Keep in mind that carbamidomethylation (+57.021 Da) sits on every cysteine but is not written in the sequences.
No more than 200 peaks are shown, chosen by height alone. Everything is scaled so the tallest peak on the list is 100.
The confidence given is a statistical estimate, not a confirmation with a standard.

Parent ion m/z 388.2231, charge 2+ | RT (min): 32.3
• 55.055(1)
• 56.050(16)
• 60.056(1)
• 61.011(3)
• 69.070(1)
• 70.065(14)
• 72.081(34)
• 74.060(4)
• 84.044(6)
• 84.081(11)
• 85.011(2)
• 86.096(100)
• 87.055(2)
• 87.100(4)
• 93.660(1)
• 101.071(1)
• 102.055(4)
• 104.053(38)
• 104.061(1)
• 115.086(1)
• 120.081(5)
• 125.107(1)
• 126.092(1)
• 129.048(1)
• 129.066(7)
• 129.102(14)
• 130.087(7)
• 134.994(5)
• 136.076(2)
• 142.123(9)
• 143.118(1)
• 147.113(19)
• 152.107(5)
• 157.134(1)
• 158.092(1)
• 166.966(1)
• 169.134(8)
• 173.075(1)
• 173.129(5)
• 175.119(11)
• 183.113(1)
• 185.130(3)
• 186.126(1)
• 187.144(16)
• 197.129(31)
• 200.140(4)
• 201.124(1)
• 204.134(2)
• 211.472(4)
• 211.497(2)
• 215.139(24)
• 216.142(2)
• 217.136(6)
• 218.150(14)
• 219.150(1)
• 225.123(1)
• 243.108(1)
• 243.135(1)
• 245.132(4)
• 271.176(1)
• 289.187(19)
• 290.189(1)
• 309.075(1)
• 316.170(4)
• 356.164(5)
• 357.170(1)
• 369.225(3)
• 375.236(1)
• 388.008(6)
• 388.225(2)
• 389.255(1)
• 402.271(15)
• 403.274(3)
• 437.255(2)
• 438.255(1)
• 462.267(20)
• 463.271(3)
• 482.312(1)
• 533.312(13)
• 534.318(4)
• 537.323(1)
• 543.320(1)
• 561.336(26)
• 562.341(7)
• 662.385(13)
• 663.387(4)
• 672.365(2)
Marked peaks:
86.096: imm L/I
104.053: imm M
215.139: a2
289.187: y3
147.113: y1
402.271: y4
218.150: y2
129.102: y1-H2O
533.312: y5
84.081: imm K-NH3
130.087: y1-NH3
217.136: int. IM-CO
84.044: imm E-H2O
356.164: b3-H2O
316.170: int. MLA
87.100: imm L/I M+1
102.055: a1
534.318: y5 M+1
200.140: y2-H2O
245.132: int. IM
185.130: int. LA
403.274: y4 M+1
388.225: precursor++
216.142: a2 M+1
290.189: y3 M+1
271.176: y3-H2O
201.124: y2-NH3
357.170: b3-H2O M+1
157.134: int. LA-CO
243.135: b2
225.123: b2-H2O
Candidate: EIMLAAK
Match probability: 0.99
Error: +0.9 ppm
Explained intensity: 53%
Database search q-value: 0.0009
From protein: Cytochrome c oxidase subunit 5B, mitochondrial (COX5B, P10606)
Location: 50-56
Order taken from the database: E1-I2

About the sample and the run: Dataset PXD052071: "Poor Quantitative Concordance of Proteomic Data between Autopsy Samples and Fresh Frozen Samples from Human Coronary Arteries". Source species: Homo sapiens. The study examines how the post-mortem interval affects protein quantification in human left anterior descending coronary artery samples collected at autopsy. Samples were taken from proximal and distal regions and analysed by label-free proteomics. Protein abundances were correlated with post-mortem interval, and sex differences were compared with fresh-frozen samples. Conditions of this sample: material: left anterior descending coronary artery, proximal segment. Proteolysis was carried out with trypsin. Acquisition: HCD on Q Exactive HF.